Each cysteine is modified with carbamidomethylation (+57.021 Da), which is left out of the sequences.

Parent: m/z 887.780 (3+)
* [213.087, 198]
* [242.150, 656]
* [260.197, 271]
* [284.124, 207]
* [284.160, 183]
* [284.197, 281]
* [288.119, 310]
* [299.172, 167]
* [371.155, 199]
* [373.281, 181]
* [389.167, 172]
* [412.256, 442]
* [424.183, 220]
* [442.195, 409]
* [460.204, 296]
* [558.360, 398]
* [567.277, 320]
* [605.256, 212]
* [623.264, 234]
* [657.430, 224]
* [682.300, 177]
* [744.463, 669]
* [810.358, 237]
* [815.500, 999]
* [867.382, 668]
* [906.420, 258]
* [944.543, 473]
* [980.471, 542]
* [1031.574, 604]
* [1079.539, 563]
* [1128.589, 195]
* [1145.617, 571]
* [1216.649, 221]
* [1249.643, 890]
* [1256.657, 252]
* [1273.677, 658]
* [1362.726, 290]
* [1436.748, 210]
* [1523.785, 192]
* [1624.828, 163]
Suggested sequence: SAETAYSTLLTSYGANSEASVNALIK [very high]
Modified residues: none | Elemental formula: C115H185N29O43 | Theoretical neutral mass: 2660.3181 Da | Bond coverage: 18 of 25 | Protein match: Polysaccharide chain length determinant N-terminal domain-containing protein (FRAAL6249, Q0RCF3) | Location: 139-164 | Organism: Frankia alni | Observed mass: 2660.318 Da | Stretches of unproven order: S1-E3, S7-L10, N22-A23, I25-K26
Annotated peaks: {"y2": 260.20, "b3": 288.12, "int. NAL": 299.17, "b4-H2O": 371.16, "y3": 373.28, "b4": 389.17, "int. NALI": 412.26, "b5-H2O": 442.20, "b5": 460.20, "y5": 558.36, "b6-H2O": 605.26, "b6": 623.26, "y6": 657.43, "y7": 744.46, "y8": 815.50, "b9-H2O": 906.42, "y9": 944.54, "y10": 1031.57, "y11-NH3": 1128.59, "y11": 1145.62, "y12": 1216.65, "y13-NH3": 1256.66, "y13": 1273.68, "y14": 1436.75, "y15": 1523.79, "y16": 1624.83}

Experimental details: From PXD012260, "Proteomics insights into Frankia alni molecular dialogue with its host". Sample species: Frankia alni ACN14a. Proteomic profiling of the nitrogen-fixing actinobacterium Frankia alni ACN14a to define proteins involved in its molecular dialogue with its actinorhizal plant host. The enzyme used for digestion was trypsin. Which instrument? Q Exactive.